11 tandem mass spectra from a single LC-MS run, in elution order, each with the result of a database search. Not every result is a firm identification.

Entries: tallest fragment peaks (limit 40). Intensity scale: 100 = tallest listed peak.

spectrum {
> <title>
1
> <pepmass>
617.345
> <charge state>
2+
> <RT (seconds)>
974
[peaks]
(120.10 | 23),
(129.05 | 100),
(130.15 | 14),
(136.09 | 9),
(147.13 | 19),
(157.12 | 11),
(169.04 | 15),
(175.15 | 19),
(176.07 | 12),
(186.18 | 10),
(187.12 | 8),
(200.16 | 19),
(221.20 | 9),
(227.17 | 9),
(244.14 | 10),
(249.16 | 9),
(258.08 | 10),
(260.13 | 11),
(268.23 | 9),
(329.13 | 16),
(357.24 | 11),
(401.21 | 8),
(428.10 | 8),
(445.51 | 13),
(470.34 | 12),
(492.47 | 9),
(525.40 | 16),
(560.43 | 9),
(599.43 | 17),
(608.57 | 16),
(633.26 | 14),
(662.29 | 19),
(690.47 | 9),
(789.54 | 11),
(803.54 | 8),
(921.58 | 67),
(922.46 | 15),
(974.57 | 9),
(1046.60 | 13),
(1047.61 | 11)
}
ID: no confident match

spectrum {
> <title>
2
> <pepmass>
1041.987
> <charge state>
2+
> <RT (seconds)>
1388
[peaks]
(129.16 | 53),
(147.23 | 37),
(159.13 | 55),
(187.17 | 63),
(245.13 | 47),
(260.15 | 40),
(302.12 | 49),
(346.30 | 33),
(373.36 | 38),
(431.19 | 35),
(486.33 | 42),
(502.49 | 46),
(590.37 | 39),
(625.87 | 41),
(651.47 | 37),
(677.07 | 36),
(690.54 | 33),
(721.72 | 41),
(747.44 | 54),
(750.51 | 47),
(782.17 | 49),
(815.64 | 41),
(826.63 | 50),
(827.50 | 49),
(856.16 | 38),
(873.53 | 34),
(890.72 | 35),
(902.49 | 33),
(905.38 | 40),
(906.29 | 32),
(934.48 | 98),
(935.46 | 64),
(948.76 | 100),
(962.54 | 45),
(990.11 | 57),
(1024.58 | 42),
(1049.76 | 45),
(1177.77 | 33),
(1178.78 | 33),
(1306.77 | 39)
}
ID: no reliable match

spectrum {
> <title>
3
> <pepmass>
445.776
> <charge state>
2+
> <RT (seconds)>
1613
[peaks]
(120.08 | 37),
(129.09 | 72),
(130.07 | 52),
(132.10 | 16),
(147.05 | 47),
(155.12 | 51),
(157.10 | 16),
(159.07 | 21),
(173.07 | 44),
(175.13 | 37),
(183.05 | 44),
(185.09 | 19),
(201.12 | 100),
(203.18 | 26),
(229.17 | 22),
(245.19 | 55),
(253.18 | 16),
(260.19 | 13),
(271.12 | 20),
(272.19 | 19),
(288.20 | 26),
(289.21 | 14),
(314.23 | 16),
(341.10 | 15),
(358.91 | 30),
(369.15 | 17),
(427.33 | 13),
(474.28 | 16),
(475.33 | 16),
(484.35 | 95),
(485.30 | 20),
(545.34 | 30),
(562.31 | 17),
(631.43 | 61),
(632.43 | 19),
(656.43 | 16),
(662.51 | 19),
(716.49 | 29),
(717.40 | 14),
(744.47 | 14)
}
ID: IRVDFLK (75%); or something else (25%)
Fragment annotation: immonium F at 120.08; y1-H2O at 129.09; y1 at 147.05; b2-NH3 at 253.18; y2 at 260.19; b3 at 369.15; b4 at 484.35; b4+i at 485.30; b5 at 631.43; b5+i at 632.43; b6 at 744.47

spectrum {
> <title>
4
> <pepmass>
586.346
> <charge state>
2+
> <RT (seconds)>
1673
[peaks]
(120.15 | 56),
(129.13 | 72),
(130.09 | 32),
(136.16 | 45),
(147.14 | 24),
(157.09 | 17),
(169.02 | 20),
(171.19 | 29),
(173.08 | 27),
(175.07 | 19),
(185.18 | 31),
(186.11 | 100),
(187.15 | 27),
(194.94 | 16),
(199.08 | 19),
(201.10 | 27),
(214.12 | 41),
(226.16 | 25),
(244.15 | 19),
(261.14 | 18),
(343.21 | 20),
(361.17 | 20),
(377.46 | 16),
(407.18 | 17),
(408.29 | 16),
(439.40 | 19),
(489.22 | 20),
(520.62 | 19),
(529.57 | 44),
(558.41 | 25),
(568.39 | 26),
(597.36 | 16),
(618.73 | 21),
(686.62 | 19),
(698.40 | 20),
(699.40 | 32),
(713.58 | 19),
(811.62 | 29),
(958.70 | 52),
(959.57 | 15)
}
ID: NVFLTSHIIK (95%)
Bonds covered: 6 of 9
Fragment annotation: immonium F at 120.15; y1-H2O at 129.13; y1 at 147.14; a2 at 186.11; b2 at 214.12; b3-H2O at 343.21; b3 at 361.17; y9(2+) at 529.57; y5 at 597.36; y6 at 698.40; y7 at 811.62; y8 at 958.70; y8+i at 959.57

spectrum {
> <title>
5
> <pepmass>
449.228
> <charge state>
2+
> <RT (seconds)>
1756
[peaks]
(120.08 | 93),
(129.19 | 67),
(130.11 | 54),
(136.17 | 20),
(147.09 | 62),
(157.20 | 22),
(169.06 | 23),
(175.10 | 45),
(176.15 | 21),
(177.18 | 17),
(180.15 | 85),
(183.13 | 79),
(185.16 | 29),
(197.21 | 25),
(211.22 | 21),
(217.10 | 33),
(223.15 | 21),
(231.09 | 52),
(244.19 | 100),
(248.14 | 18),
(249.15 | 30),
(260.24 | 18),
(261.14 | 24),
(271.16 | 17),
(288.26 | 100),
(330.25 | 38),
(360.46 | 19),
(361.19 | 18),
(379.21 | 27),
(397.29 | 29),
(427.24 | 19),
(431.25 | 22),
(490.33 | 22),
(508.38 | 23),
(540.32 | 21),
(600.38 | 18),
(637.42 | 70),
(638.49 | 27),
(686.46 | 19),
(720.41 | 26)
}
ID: IFFDNNK (70%); or something else (30%)
Fragment annotation: immonium F at 120.08; y1 at 147.09; y2 or b2 at 261.14; y4 at 490.33; y5 at 637.42; y5+i at 638.49

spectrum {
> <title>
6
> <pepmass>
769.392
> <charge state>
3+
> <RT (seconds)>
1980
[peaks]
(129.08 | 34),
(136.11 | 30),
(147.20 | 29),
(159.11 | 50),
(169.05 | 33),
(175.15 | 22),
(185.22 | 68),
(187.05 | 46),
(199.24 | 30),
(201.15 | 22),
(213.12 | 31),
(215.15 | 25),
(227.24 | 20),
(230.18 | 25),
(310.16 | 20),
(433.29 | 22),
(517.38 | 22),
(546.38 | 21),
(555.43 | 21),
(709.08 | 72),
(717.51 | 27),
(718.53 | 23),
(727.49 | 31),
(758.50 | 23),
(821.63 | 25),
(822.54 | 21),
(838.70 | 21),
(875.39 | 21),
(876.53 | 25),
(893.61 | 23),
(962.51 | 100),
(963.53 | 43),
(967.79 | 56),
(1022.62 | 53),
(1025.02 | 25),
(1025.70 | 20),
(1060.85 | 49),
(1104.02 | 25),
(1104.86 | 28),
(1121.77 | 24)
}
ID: unidentified

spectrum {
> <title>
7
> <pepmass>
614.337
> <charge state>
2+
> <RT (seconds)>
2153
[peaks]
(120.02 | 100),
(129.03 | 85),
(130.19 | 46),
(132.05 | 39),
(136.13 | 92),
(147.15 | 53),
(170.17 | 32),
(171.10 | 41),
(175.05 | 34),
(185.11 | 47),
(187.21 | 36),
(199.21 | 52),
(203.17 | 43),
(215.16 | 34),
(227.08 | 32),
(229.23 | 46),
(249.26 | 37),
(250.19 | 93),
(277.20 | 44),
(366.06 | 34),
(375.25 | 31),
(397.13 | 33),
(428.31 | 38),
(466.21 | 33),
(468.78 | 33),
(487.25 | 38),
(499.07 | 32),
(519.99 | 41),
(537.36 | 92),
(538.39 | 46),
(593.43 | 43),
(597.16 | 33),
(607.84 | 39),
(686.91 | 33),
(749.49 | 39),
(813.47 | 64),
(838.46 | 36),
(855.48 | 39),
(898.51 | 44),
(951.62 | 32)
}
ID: unidentified

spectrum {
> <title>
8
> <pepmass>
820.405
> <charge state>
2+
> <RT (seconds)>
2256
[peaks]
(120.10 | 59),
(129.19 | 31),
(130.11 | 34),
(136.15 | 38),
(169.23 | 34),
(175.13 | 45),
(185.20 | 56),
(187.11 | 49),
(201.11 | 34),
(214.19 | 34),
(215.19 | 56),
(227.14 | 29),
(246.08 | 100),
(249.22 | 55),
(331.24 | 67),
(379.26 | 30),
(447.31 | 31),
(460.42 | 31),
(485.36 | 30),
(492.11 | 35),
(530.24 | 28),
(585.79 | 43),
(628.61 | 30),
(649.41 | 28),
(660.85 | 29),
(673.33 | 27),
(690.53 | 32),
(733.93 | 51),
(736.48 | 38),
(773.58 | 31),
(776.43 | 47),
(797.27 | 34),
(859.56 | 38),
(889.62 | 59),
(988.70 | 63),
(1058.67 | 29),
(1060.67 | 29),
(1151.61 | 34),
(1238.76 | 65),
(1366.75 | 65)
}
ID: unassigned

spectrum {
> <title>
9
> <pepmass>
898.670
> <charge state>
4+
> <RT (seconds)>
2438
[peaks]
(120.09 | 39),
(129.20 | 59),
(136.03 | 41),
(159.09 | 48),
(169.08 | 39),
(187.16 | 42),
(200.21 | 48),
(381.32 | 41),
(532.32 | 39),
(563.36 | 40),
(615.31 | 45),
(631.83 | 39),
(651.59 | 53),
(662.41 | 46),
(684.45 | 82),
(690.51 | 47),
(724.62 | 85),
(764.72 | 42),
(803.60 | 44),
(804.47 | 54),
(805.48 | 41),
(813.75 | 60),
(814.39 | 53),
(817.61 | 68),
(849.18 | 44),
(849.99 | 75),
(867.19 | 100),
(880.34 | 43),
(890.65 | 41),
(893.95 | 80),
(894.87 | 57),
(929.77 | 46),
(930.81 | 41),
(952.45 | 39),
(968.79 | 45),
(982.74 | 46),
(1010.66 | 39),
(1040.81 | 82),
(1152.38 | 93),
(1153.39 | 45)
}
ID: unidentified

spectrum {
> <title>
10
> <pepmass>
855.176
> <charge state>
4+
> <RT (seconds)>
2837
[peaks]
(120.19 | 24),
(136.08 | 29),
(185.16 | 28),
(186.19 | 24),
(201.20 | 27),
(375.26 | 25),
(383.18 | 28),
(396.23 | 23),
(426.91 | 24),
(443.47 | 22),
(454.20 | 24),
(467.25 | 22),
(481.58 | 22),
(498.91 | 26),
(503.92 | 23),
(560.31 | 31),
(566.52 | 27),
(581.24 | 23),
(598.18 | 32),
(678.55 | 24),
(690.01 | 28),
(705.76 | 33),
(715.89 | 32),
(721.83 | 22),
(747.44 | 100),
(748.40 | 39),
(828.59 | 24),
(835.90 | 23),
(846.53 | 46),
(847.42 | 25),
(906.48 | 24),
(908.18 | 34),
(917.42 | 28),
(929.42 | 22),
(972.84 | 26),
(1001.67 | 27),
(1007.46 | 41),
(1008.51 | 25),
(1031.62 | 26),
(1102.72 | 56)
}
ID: TPGHPETGETPGVETTTGPLGQGLANAVGMAIAER selected as M+1 (90%)
Bonds covered: 9 of 34
Fragment annotation: y3 at 375.26; b12(2+) at 581.24; y7 at 747.44; y7+i at 748.40; y8-H2O at 828.59; y8 at 846.53; y8+i at 847.42; b9 at 906.48; y9 at 917.42; b10 at 1007.46; b10+i at 1008.51; y10 at 1031.62; y11 at 1102.72

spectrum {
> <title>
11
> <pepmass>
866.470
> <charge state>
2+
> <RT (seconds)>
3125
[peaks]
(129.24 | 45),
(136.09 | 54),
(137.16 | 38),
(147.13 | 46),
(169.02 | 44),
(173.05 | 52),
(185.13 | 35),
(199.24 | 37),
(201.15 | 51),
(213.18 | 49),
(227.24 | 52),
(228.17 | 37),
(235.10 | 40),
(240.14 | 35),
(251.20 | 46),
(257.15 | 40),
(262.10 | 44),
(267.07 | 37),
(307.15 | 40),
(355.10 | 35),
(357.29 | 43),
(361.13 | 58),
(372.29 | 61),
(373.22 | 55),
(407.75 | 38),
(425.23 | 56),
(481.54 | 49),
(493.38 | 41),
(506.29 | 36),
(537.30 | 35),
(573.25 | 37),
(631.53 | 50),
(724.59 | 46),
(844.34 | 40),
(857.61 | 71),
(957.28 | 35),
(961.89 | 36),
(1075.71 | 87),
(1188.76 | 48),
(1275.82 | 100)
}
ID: QQSISLSELDVILMR (55%); or something else (45%)
Fragment annotation: b2-NH3 at 240.14; b2 at 257.15; y5 at 631.53; p-H2O(2+) at 857.61; y9 at 1075.71; y10 at 1188.76; y11 at 1275.82

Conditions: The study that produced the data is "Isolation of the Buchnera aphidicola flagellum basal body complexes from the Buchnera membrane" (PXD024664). organism=Buchnera aphidicola str. APS (Acyrthosiphon pisum). Buchnera cells isolated from pea aphids, lysed (lysozyme, EDTA, Triton, DNase), pH 10, 5000g spins, 30,000g pellet in TET buffer; SDS-PAGE bands excised; C18 nanoLC-MS/MS on Orbitrap Fusion, HCD; SEQUEST/Proteome Discoverer. The sample: strain: APS (symbiont of Acyrthosiphon pisum); material: Buchnera cells isolated from pea aphids; host: Acyrthosiphon pisum line LSR1, 4th instar. Proteolysis was carried out with trypsin. The instrument was Orbitrap Fusion. Expect fragment mass errors of up to 0.5 m/z.